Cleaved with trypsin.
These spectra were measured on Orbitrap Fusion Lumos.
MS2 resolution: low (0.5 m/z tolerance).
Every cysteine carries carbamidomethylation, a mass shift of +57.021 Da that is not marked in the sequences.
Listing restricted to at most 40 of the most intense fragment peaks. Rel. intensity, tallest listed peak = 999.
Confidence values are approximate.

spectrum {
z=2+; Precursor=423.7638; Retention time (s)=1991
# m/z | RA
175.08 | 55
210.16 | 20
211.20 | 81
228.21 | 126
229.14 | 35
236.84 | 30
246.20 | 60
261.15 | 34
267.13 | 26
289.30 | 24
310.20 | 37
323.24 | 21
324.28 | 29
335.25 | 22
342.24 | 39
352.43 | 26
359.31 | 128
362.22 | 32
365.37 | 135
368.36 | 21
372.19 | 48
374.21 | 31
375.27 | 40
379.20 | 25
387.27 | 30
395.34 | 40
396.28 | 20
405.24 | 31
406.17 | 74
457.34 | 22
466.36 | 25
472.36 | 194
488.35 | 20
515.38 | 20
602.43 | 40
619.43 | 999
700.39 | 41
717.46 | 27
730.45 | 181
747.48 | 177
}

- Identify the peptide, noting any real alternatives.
  VQFLLAR
How sure: confident, 99%

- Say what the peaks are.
  175.08 is y1 | 210.16 is b2-H2O | 211.20 is b2-NH3 | 228.21 is b2 | 246.20 is y2 | 310.20 is y5++ | 342.24 is y3-NH3 | 359.31 is y3 | 375.27 is b3 | 472.36 is y4 | 488.35 is b4 | 602.43 is y5-NH3 | 619.43 is y5 | 730.45 is y6-NH3 | 747.48 is y6

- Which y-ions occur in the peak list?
  y1, y2, y3, y4, y5 and y6.

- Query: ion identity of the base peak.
  You are looking at y5 at m/z 619.43, which corresponds to the last 5 residues (FLLAR), charge 1+.

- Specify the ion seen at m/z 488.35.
  Ion: b4. m/z: 488.35. Corresponds to the first 4 residues (VQFL), charge 1+.